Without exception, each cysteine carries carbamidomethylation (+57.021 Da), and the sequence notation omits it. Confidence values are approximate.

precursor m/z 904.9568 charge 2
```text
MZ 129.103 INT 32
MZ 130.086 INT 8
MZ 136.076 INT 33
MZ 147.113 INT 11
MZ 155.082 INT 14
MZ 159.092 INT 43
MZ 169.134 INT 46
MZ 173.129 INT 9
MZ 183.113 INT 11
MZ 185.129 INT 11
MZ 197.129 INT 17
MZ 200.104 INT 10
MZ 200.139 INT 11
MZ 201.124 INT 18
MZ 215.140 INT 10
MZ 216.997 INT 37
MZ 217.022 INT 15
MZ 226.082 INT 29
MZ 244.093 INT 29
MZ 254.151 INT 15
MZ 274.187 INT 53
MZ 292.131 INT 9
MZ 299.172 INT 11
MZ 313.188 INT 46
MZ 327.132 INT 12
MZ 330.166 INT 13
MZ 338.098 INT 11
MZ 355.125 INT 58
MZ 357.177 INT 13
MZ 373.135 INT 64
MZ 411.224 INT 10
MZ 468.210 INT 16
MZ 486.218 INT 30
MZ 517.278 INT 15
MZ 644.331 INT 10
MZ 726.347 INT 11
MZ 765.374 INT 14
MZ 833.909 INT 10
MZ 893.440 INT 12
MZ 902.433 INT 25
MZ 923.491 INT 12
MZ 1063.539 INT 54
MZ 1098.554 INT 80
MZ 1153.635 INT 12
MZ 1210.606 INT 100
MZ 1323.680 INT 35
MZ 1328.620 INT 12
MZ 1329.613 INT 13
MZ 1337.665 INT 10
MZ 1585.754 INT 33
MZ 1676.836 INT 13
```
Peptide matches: {"ENELIFGIQNDELFK": "99%"}
Modifications: none | Elemental formula: C82H125N19O27 | Precursor mass error: -0.1 ppm | Bond coverage: 8 of 14 | Protein match: Formate acetyltransferase (pfl, Q59934) | Position in protein: 93-107 | Species: Streptococcus mutans | Residues whose order the peaks leave open: E1-N2, G7-I8, N10-F14
Assignments:
  129.103 y1-H2O
  130.086 y1-NH3
  147.113 y1
  226.082 b2-H2O
  244.093 b2
  299.172 internal-GIQ
  355.125 b3-H2O
  357.177 internal-NEL
  373.135 b3
  468.210 b4-H2O
  486.218 b4
  765.374 y6
  893.440 y7
  1063.539 y9
  1210.606 y10
  1323.680 y11

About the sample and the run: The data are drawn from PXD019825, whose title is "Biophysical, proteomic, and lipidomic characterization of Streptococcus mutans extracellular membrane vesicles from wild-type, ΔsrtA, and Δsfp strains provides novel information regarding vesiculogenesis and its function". The sample was taken from Streptococcus mutans serotype C. The sample: material: cytoplasmic membrane; medium: Terleckyj defined medium; genotype: sfp deletion. Protein digestion was performed with trypsin. For these measurements the instrument was Q Exactive HF.